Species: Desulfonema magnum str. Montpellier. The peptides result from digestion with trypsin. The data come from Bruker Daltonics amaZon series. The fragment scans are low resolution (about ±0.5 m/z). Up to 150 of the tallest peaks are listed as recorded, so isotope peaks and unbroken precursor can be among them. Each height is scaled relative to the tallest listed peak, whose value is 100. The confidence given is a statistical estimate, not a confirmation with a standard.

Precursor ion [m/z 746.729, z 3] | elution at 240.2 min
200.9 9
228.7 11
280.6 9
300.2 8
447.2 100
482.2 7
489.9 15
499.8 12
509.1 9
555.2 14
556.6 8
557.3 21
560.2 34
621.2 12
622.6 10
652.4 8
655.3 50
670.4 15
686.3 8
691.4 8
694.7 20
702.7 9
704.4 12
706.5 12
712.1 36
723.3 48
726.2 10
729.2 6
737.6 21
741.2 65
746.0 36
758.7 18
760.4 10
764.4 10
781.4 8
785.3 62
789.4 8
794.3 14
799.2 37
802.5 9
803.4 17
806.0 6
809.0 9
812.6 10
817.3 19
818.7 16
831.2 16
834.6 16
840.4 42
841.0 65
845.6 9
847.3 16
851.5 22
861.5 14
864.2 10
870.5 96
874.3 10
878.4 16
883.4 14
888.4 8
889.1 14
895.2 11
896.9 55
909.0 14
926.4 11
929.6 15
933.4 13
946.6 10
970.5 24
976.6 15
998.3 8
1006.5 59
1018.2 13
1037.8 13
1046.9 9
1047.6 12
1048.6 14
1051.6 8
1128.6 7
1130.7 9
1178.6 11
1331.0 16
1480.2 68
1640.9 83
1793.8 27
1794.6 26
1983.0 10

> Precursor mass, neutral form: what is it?
Subtract 1.00728 from the m/z and multiply the result by 3: 2237.165 Da.

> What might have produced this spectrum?
DIASLVAFIISEEGAYINGQK
Est. probability: 0.95

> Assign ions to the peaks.
b3 (300.2), b5-H2O (482.2), y10++ (555.2), b11-H2O++ (556.6), b7-H2O (652.4), y12++ (655.3), b7 (670.4), b13++ (694.7), y6-H2O (704.4), b14++ (723.3), p-H2O+++ (741.2), y14++ (785.3), a8 (789.4), b8 (817.3), b16++ (840.4), y16++ (870.5), b17++ (896.9), y17++ (926.4), y18++ (970.5), b20-H2O++ (1037.8), b20++ (1046.9), b11 (1130.7)

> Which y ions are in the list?
y10, y12, y14, y16, y17 and y18.

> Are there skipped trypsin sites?
Missed cleavages: none.

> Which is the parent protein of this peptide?
Reductase domain-containing protein (dnm_023000, A0A975GM36), residues 221 to 241.